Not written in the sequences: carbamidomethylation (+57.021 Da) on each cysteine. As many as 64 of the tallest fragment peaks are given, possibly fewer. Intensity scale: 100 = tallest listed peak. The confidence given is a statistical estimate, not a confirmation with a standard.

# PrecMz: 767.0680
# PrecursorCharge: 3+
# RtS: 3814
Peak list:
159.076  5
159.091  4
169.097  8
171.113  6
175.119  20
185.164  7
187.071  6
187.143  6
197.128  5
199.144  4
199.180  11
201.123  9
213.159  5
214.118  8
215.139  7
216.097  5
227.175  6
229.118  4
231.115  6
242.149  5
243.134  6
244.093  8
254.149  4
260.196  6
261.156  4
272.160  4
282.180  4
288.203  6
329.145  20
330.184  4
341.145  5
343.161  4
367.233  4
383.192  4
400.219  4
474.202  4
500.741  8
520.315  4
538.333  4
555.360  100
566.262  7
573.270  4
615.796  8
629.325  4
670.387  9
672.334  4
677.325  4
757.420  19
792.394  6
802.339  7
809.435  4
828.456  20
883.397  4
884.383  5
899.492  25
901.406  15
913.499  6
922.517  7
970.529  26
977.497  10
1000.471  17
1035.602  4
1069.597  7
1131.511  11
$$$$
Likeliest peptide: VNDVMDQVVMVVAAASDPAIVR
How sure: 99%
Other contenders: none
PTMs: none; Formula: C98H167N27O32S2; Share of listed intensity explained: 67%; Bond coverage: 14 of 21; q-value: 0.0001; Protein's organism: Coprothermobacter proteolyticus; Residues whose order the peaks leave open: V1-N2, V4-Q7, P18-V21
Fragment ions: 175.119 = y1 +R, 555.360 = y5, 670.387 = y6 +D, 757.420 = y7 +S, 828.456 = y8 +A, 899.492 = y9 +A, 970.529 = y10 +A, 1069.597 = y11 +V, 214.118 = b2 +VN, 329.145 = b3 +D, 802.339 = b7, 901.406 = b8 +V, 1000.471 = b9 +V, 1131.511 = b10 +M, 538.333 = y5-NH3, 883.397 = b8-H2O, 884.383 = b8-NH3, 159.076 = int. AS, 169.097 = int. PA, 171.113 = int. VA, 185.164 = int. IV-CO, 199.144 = int. VV, 213.159 = int. IV, 216.097 = int. DQ-CO, 231.115 = int. VM, 242.149 = int. VAA, 244.093 = int. DQ, 282.180 = int. PAI, 330.184 = int. VVM, 343.161 = int. DQV, 474.202 = int. VMDQ

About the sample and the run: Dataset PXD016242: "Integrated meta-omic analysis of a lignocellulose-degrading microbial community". Recorded for this sample: organism: SEM1b microbial consortium (Ruminiclostridium thermocellum, Coprothermobacter proteolyticus, Methanothermobacter thermautotrophicus and others); material: cells from culture; medium: spruce cellulose medium; time: 18 h. The protein sample was treated with trypsin for digestion. Instrument: Q Exactive; fragmentation: HCD.